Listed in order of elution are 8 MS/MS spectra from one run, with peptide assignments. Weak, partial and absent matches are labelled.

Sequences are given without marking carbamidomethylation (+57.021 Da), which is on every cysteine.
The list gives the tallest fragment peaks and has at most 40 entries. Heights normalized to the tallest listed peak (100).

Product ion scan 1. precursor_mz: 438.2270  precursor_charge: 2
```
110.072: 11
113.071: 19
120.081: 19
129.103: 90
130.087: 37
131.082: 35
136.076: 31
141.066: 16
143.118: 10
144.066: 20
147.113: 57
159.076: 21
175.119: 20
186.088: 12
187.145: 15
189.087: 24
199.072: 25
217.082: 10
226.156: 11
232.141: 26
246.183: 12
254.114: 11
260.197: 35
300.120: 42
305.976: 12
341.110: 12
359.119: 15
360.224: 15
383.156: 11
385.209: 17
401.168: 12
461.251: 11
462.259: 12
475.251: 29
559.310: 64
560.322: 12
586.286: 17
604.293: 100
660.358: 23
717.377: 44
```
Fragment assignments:
604.29: y5
129.10: y1-18
147.11: y1
717.38: y6
130.09: y1-17
131.08: a2
475.25: y4
159.08: b2
586.29: y5-18
141.07: b2-18
359.12: EDN internal
360.22: y3
341.11: EDN-18 internal
246.18: y2
Rank 1: GTIEDNVK (0.99)
PTMs: none
Theoretical neutral mass: 874.4396 Da
Observed mass: 874.439 Da
Residues the ladder does not order: G1-T2

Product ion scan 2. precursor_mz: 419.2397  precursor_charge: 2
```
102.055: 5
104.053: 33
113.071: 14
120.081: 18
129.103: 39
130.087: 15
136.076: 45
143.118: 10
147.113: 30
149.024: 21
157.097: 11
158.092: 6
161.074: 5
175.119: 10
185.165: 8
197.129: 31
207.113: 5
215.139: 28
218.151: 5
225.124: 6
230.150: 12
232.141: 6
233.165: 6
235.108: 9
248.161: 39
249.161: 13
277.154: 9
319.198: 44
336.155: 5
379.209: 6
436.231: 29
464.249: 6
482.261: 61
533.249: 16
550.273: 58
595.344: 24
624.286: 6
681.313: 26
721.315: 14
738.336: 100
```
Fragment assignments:
482.26: y4
136.08: Imm-Y
319.20: y3
129.10: y1-18
248.16: y2
147.11: y1
215.14: a2
595.34: y5
130.09: y1-17
230.15: y2-18
225.12: b2-18
464.25: y4-18
336.16: YAT internal
102.06: a1
Rank 1: ELIYATK (0.95)
PTMs: none
Theoretical neutral mass: 836.4644 Da
Observed mass: 836.465 Da
Residues the ladder does not order: E1-L2
Likely interfering peptide: VGMNGFGR [z=2] - b2 157.10, y1 175.12, y2 232.14, y3 379.21, y4 436.23, y5 550.27, y6 681.31, y7 738.34

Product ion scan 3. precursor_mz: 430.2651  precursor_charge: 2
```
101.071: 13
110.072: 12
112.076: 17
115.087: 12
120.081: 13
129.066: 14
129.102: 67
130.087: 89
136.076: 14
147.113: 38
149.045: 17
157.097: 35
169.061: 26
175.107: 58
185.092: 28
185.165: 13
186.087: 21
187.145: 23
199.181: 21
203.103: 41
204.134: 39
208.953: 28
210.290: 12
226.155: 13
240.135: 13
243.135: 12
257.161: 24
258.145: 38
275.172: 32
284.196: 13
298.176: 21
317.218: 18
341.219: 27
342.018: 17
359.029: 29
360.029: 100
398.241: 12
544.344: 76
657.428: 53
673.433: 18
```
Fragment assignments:
130.09: y1-17
544.34: y5
129.10: y1-18
175.11: a2
657.43: y6
203.10: b2
258.15: y2-17
147.11: y1
157.10: GV internal
275.17: y2
185.09: b2-18
257.16: y2-18
298.18: b3-18
284.20: ILG internal
101.07: Imm-Q
398.24: LGVQ internal
Rank 1: TTILGVQK (0.85) / none of these (0.15)
PTMs: none
Theoretical neutral mass: 858.5175 Da
Observed mass: 858.516 Da
Residues the ladder does not order: L4-V6

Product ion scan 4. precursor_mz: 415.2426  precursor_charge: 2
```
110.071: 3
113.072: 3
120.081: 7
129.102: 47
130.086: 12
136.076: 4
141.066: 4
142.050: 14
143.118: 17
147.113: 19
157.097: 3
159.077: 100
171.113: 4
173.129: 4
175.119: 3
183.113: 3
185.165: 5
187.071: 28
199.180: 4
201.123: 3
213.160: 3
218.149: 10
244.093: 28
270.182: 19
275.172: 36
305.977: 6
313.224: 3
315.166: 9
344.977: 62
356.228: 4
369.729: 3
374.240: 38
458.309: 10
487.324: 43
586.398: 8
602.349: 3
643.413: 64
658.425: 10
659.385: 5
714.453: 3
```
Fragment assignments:
129.10: y1-18
374.24: y3
147.11: y1
143.12: a2
130.09: y1-17
171.11: b2
356.23: y3-18
602.35: y5
Rank 1: GLGLDINK (0.50) / none of these (0.50)
Observed mass: 828.471 Da

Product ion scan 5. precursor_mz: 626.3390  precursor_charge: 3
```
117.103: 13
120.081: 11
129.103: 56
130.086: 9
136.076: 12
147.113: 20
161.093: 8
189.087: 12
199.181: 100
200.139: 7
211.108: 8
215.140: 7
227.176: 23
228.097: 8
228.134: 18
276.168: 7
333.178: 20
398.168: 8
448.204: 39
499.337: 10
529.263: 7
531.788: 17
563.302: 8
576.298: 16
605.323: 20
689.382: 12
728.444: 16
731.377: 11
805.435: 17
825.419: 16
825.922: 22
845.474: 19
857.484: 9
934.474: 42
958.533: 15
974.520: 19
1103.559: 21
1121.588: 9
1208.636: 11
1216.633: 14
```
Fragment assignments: nothing assigned
Rank 1: unknown
Observed mass: 1875.995 Da

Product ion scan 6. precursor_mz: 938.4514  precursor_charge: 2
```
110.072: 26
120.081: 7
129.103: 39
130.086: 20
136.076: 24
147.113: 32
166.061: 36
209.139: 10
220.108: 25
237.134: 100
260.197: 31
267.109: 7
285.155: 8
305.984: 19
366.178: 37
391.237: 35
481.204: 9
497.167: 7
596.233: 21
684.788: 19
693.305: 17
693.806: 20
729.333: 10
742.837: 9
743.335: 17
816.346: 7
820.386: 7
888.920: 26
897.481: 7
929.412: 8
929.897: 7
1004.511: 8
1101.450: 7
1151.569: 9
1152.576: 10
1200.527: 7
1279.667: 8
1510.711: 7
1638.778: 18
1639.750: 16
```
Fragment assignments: nothing assigned
Rank 1: unassigned
Observed mass: 1874.888 Da

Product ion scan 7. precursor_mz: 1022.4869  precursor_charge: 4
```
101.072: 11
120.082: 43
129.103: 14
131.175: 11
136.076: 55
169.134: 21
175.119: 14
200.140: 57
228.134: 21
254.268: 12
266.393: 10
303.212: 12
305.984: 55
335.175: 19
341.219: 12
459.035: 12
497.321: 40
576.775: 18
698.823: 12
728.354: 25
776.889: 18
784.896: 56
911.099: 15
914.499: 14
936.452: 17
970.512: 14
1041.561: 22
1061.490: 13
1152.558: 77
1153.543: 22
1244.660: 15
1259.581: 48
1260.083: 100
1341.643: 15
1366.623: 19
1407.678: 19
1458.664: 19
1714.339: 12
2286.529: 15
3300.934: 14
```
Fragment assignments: nothing assigned
Rank 1: unknown
Observed mass: 4085.918 Da

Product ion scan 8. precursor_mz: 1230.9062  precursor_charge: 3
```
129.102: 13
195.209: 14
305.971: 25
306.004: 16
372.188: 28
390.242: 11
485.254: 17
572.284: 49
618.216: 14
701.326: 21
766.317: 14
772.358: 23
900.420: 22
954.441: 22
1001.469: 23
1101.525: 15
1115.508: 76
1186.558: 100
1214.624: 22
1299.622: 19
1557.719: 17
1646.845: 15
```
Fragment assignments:
1186.56: y10
1115.51: y9
572.28: y4
372.19: b4
1001.47: y8
772.36: y6
900.42: y7
954.44: b10
1214.62: b12
701.33: y5
1299.62: y11
485.25: y3
1557.72: y13
1101.53: b11
Rank 1: DGKAPEAGDIFICEEQASTLEEIANTQAESFYR as its M+1 isotope (0.90)
PTMs: only the fixed ones
Theoretical neutral mass: 3688.6839 Da
Observed mass: 3689.697 Da (M+1 peak)
Residues the ladder does not order: D1-A4, P5-I10, C13-L20, F31-R33

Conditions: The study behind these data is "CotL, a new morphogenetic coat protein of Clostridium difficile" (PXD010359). Sample origin: Clostridioides difficile 630. Sample conditions: strain: 630; material: spores; extract: total spore proteins, urea 8 M. The digest was prepared with trypsin. Mass spectrometer Q Exactive HF, fragmentation HCD.